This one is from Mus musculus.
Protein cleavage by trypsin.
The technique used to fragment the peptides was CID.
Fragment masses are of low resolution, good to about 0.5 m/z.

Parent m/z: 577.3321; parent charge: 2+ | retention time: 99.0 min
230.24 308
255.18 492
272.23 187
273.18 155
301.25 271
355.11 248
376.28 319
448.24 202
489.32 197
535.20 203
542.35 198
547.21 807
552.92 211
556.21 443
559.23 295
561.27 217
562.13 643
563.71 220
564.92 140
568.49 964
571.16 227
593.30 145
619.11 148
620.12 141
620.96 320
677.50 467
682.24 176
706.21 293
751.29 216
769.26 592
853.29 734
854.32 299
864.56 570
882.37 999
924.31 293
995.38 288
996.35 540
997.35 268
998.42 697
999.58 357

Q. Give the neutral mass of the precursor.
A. It is 1152.650 Da, since (m/z − 1.00728) × 2 gives that value.

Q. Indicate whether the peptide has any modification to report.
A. Yes, list a TMT 6/10/11-plex tag on the N-terminus.

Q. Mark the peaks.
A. 272.23 y2, 619.11 y5, 706.21 y6, 853.29 y7, 448.24 b2, 535.20 b3, 682.24 b4, 769.26 b5, 882.37 b6, 751.29 b5-H2O, 301.25 y5-H2O++ or b1, 568.49 precursor-H2O++, 854.32 y7 isotope

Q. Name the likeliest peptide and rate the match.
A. (tmt)-AFSFSLPR 0.99

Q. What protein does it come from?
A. RAS guanyl-releasing protein 2 (Rasgrp2, Q9QUG9), residues 573 to 580.

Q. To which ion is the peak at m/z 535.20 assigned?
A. Ion: b3. m/z: 535.20. Corresponds to the first 3 residues (AFS), charge 1+.

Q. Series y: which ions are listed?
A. y2, y5, y6 and y7.